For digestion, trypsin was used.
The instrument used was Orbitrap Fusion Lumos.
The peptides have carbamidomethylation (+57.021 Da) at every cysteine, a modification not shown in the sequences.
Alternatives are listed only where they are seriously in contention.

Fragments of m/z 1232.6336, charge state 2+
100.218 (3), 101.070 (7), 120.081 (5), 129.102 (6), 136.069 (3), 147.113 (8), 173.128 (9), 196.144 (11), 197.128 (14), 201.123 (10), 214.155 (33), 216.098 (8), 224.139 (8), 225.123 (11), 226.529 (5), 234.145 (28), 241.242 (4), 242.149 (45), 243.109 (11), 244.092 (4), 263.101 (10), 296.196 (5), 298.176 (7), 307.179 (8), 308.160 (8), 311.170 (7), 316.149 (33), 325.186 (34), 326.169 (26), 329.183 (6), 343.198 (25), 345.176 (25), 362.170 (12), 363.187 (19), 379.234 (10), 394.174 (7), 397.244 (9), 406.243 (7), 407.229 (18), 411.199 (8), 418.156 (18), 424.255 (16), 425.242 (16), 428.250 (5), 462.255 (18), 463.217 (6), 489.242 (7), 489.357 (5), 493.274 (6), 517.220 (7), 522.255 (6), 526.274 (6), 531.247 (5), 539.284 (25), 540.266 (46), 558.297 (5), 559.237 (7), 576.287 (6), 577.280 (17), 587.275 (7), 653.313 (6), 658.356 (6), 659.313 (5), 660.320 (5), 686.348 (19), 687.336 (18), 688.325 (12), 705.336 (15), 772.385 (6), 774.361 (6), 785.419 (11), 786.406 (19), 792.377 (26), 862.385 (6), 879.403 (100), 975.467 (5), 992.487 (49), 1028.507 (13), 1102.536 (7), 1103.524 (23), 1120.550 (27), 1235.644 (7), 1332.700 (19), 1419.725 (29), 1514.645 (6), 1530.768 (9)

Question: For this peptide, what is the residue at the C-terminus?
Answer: Lysine, K.

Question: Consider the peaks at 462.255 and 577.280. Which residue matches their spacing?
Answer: Spacing 115.025 -> aspartate (D), residue mass 115.027.

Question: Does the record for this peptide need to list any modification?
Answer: No modifications to list.

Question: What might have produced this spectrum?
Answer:
1) QLTVDFVNQSVLQISSQDVESK | firm

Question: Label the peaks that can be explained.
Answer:
| m/z | ion |
|---|---|
| 879.403 | y8 |
| 992.487 | y9 |
| 540.266 | b5-17 |
| 242.149 | b2 |
| 325.186 | b3-18 |
| 214.155 | a2 |
| 316.149 | TVD internal |
| 1419.725 | y13 |
| 234.145 | y2 |
| 1120.550 | y10 |
| 326.169 | b3-17 |
| 792.377 | y7 |
| 345.176 | y3-18 |
| 343.198 | b3 |
| 539.284 | b5-18 |
| 1103.524 | y10-17 |
| 786.406 | b7-17 |
| 363.187 | y3 |
| 686.348 | b6-18 |
| 1332.700 | y12 |
| 418.156 | SSQD internal |
| 462.255 | y4 |
| 687.336 | b6-17 |
| 577.280 | y5 |
| 424.255 | b4-18 |
| 425.242 | b4-17 |
| 705.336 | y6 |
| 1028.507 | b9-17 |
| 362.170 | VDF internal |
| 225.123 | b2-17 |
| 243.109 | NQ internal |
| 785.419 | b7-18 |
| 263.101 | DF internal |
| 201.123 | TV internal |
| 1530.768 | y14-17 |
| 173.128 | TV-28 internal |
| 216.098 | QS internal |
| 224.139 | b2-18 |
| 147.113 | y1 |
| 311.170 | QIS-18 internal |
| 101.070 | a1 |
| 489.242 | FVNQ internal |
| 1102.536 | y10-18 |
| 774.361 | y7-18 |
| 129.102 | y1-18 |
| 463.217 | TVDF internal |
| 329.183 | QIS internal |
| 862.385 | y8-17 |
| 975.467 | y9-17 |
| 120.081 | immonium F |
| 428.250 | QSVL internal |
| 244.092 | QD internal |

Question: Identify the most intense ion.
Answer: What appears at m/z 879.403 is y8, namely the last 8 residues (SSQDVESK), charge 1+.

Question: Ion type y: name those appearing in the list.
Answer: y1, y2, y3, y4, y5, y6, y7, y8, y9, y10, y12 and y13.

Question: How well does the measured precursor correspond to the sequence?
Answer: Taking 1232.6319 as the calculated m/z, the error equals +1.4 ppm.